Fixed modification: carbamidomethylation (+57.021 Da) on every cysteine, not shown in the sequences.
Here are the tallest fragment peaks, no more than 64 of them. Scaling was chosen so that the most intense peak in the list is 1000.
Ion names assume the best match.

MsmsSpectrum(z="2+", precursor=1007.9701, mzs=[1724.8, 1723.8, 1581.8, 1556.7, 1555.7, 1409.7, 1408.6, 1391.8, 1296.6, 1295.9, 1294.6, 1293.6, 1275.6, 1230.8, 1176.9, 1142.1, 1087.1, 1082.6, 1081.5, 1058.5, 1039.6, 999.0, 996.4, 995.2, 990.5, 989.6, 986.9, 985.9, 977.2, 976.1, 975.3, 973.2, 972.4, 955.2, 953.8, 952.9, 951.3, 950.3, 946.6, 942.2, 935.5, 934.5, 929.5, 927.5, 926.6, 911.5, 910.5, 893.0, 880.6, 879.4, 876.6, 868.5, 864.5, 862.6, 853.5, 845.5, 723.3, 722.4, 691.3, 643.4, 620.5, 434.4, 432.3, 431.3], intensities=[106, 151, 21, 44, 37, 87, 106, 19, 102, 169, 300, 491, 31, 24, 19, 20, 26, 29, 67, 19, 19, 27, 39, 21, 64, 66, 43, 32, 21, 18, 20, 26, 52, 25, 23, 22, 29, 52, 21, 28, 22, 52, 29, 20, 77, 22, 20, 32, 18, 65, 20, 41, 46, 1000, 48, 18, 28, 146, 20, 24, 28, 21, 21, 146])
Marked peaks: 620.5 is y4, 691.3 is y5, 879.4 is y7, 1081.5 is y9, 1293.6 is y11, 1408.6 is y12, 1555.7 is y13, 1723.8 is y15, 862.6 is y15++, 722.4 is b6, 934.5 is b8, 1581.8 is b14, 1275.6 is y11-H2O, 1296.6 is a12, 999.0 is precursor-H2O++, 723.3 is b6 isotope, 880.6 is y7 isotope, 935.5 is b8 isotope, 1082.6 is y9 isotope, 1294.6 is y11 isotope, 1409.7 is y12 isotope, 1556.7 is y13 isotope, 1724.8 is y15 isotope
Candidate: YKPAFDPDMASTAWTWK
Assignment confidence: very strong
Could also be: none
Modified residues: none; Calculated monoisotopic mass: 2013.9295 Da; Mass error: -1.9 ppm; Backbone bonds with an ion: 9 of 16; Observed mass: 2013.926 Da

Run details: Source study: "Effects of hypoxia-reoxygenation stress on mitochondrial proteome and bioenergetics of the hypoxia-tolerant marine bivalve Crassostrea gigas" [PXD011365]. The sample under study is from Magallana gigas. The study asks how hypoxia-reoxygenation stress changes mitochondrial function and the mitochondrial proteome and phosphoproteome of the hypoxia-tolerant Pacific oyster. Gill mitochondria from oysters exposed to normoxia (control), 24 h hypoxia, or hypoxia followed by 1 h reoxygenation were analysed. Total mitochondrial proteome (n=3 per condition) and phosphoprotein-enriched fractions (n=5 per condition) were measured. Recorded for this sample: material: gill mitochondria; extract: phosphoprotein-enriched mitochondrial proteins. Protease for the digest: trypsin. Fragment tolerance: 0.5 m/z.